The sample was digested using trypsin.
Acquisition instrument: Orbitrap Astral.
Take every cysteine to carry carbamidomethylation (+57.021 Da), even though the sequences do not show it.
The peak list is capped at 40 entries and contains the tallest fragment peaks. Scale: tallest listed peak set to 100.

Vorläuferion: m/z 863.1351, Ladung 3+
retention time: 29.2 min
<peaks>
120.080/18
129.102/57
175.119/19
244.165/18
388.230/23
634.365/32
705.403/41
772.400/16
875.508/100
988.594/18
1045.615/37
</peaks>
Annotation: 175.119 y1 | 388.230 y4 | 634.365 y6 | 705.403 y7 | 875.508 y9 | 988.594 y10 | 1045.615 y11 | 120.080 immonium F
Potential peptides: {"LKPGM(ox)TIVEPTSGNTGIGLAFVAAAR": "45%", "LKPGM(ox)TLVEPTSGNTGIGLAFVAAAR": "45%"}
Measured neutral mass: 2586.383 Da